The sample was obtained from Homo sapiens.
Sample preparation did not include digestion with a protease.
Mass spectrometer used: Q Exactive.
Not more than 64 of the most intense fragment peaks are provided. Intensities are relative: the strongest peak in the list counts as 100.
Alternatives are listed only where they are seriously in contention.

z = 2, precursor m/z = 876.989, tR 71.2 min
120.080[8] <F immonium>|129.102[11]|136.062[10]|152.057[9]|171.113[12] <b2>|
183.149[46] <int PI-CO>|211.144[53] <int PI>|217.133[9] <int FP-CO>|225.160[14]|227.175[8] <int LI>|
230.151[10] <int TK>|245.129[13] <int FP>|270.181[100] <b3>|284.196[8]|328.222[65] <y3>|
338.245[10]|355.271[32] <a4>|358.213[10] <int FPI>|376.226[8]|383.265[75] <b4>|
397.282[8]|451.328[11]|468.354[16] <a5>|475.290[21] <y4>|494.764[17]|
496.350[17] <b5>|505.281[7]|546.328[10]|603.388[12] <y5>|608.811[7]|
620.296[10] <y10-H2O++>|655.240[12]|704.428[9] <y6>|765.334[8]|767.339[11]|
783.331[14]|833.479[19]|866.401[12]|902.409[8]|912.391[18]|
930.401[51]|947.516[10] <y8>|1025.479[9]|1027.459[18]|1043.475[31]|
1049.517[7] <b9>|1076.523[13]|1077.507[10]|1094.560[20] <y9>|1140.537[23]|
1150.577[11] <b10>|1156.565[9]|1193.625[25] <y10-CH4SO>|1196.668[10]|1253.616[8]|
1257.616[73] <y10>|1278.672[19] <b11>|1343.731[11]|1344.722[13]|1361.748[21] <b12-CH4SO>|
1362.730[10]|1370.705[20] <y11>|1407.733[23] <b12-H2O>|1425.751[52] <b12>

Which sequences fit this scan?
- IGVLIYM(ox)DQTKFPIV	0.99